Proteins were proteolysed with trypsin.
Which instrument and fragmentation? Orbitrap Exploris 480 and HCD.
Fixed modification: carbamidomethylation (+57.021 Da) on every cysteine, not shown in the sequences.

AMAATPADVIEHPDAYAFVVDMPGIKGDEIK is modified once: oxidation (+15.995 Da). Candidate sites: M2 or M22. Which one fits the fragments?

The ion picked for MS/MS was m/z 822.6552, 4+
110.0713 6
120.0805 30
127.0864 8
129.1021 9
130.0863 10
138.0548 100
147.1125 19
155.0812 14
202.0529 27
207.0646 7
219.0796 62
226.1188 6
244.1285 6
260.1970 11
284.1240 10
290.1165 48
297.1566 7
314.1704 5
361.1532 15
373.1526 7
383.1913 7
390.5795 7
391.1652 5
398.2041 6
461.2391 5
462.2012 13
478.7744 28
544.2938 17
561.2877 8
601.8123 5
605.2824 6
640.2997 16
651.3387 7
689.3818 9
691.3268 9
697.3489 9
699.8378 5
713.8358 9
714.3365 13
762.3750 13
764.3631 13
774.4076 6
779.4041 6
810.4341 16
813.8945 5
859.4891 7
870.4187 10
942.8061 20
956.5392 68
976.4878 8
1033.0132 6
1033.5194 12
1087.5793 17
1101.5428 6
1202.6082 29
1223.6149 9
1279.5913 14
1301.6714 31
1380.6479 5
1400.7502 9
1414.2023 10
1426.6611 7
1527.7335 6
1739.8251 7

M2 carries the modification: AM(ox)AATPADVIEHPDAYAFVVDMPGIKGDEIK. There is a fit between b2 at 219.0796, b3 at 290.1165 and y12 at 1301.6714 and M2, and none between b2 at 219.0796, b3 at 290.1165 and y12 at 1301.6714 and M22.

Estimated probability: 99%
Peak assignments:
ion	m/z
y1	147.1125
y2	260.1970
y5	561.2877
y6	689.3818
y8	859.4891
y9	956.5392
y9²⁺	478.7744
y10	1087.5793
y10²⁺	544.2938
y11	1202.6082
y11²⁺	601.8123
y12	1301.6714
y12²⁺	651.3387
y13	1400.7502
y14²⁺	774.4076
y19²⁺	1033.0132
y20²⁺	1101.5428
y26³⁺	942.8061
y27³⁺	976.4878
b2	219.0796
b3	290.1165
b4	361.1532
b5	462.2012
y1-H2O	129.1021
y1-NH3	130.0863
b2-CH4SO	155.0812
b3-CH4SO	226.1188
b4-CH4SO	297.1566
b5-CH4SO	398.2041
AAT internal	244.1285
PAD internal	284.1240
VVD internal	314.1704
PADV internal	383.1913
M(ox)AAT internal	391.1652
FVVD internal	461.2391
imm H	110.0713
imm F	120.0805
y19²⁺ iso1	1033.5194